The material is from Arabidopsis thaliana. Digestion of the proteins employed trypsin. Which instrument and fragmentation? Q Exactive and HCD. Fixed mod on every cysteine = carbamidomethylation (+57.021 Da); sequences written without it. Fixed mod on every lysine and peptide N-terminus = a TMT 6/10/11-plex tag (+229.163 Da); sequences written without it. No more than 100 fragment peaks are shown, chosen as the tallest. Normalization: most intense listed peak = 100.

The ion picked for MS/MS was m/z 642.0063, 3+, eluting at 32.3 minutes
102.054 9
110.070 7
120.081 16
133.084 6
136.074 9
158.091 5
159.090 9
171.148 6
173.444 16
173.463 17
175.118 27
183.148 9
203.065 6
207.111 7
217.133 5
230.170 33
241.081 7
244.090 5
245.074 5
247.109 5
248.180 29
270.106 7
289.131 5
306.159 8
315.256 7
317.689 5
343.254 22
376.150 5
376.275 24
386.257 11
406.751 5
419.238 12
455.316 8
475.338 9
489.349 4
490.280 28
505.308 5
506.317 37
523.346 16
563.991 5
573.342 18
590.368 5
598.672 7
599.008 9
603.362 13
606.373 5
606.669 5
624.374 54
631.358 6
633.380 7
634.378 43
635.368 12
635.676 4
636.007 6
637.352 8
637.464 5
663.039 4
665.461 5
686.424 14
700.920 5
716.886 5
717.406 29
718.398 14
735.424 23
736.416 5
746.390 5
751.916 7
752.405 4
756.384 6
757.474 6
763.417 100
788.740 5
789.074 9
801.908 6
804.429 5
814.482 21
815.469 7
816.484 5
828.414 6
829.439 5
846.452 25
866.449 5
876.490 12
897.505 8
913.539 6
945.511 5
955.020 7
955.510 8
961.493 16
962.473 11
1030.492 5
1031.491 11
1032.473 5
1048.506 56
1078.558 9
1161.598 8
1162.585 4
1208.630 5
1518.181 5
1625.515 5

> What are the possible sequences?
- IYQEISDENLALMR [99%]

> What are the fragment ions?
- y1 +R, 175.118
- y2 +M, 306.159
- y3 +L, 419.238
- y4 +A, 490.280
- y5 +L, 603.362
- y6 +N, 717.406
- y7 +E, 846.452
- y9 +SD, 1048.506
- y10 +I, 1161.598
- b1 +I, 343.254
- b2 +Y, 506.317
- b3 +Q, 634.378
- b4 +E, 763.417
- b7 +ISD, 1078.558
- y1-NH3, 158.091
- y2-NH3, 289.131
- y9-H2O, 1030.492
- y9-NH3, 1031.491
- b4-NH3, 746.390
- a1, 315.256
- a4, 735.424
- parent-H2O³⁺, 636.007
- int. SD, 203.065
- int. EN, 244.090
- int. DE, 245.074
- imm. E, 102.054
- imm. Y, 136.074
- intact tag, 230.170

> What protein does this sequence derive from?
Chaperonin-like RbcX protein 2, chloroplastic (RBCX2, Q8L9X2), residues 173 to 186; it is shared, with other genes numbering 2.

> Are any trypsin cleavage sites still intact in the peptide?
None present.

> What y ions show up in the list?
y1, y2, y3, y4, y5, y6, y7, y9 and y10.

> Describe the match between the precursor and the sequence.
Theory gives m/z 642.0064; the error is then -0.2 ppm.